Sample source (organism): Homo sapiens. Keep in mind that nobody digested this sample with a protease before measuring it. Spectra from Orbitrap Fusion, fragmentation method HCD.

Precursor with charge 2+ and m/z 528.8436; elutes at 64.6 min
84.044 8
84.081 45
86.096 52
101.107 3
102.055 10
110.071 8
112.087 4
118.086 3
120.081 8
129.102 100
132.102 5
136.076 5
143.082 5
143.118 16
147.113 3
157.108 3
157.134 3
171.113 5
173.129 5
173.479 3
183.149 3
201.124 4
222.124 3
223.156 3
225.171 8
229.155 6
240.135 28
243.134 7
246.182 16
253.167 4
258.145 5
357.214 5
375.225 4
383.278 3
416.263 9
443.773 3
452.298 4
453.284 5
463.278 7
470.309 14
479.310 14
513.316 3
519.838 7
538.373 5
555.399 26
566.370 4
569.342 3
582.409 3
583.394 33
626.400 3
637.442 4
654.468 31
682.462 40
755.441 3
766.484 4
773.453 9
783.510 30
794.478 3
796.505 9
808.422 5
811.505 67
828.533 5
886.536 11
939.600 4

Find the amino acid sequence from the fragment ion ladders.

In neutral form, the 2+ precursor at m/z 528.8436 has a mass of 1055.673 Da.

y fragments, read from the C-terminus, starting with one water and one proton (19.018):
y1 118.086: +99.068 = V
y2 246.182: +128.096 = K
y3 375.225: +129.043 = E
What remains between the final y ion and the whole peptide (MH+)? 681.45 = a stretch that the mass alone does not identify

b series | from N-terminus | start H+ (1.007):
b(n) 383.278: +382.271 = a stretch that the mass alone does not identify
b(n) 470.309: +87.031 = S
b(n) 583.394: +113.085 = L/I
b(n) 682.462: +99.068 = V
b(n) 811.505: +129.043 = E
b(n) 939.600: +128.095 = K
MH+ minus water minus the last b ion: 99.07 = V

What the steps support is [382.271]SLVEKV; they leave the rest open. Mass does not tell L from I, so L stands for either.

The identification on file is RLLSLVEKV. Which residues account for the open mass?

Gap 382.271 -> RLL (382.269)
The whole peptide comes to 1055.670 Da, against 1055.673 measured.

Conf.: 0.99
Assigned peaks:
| m/z | ion |
|---|---|
| 118.09 | y1 |
| 246.18 | y2 |
| 375.23 | y3 |
| 383.28 | b3 |
| 470.31 | b4 |
| 583.39 | b5 |
| 682.46 | b6 |
| 811.51 | b7 |
| 939.60 | b8 |
| 229.16 | y2-NH3 |
| 357.21 | y3-H2O |
| 253.17 | b2-NH3 |
| 452.30 | b4-H2O |
| 453.28 | b4-NH3 |
| 566.37 | b5-NH3 |
| 794.48 | b7-NH3 |
| 555.40 | a5 |
| 654.47 | a6 |
| 783.51 | a7 |
| 519.84 | precursor-H2O++ |
| 84.04 | imm(E-H2O) |
| 84.08 | imm(K-NH3) |
| 86.10 | imm(L/I) |
| 101.11 | imm(K) |
| 102.06 | imm(E) |
| 112.09 | imm(R-NH3) |